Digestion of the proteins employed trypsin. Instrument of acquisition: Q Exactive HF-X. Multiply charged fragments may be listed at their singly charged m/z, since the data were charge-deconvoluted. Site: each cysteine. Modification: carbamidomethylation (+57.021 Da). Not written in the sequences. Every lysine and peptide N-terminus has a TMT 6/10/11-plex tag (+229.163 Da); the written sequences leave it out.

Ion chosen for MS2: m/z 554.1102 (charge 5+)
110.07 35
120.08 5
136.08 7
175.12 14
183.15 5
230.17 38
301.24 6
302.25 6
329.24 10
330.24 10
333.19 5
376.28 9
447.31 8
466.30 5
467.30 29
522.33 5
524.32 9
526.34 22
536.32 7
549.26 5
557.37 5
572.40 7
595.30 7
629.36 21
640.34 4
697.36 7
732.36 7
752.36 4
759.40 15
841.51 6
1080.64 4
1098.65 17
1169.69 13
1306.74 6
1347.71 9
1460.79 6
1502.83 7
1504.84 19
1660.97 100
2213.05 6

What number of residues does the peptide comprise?
The peptide has 19 residues.

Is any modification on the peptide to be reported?
No, there is none to report.

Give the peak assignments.
ion	m/z
y1	175.12
y4	595.30
y5	732.36
y8	1347.71
y9	1460.79
b3	629.36
b5	841.51
b8	1098.65
b9	1169.69
b10	1306.74
b8-H2O	1080.64
imm. H	110.07
imm. F	120.08
intact tag	230.17

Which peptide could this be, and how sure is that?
{"RQDIVLSGAHIKEEHCIFR": 0.99}

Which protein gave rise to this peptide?
Kinesin-like protein KIF1B (KIF1B, O60333), residues 566 to 584.

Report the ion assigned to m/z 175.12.
That's y1 at m/z 175.12, in other words the last residue (R), charge 1+.

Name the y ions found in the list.
y1, y4, y5, y8 and y9.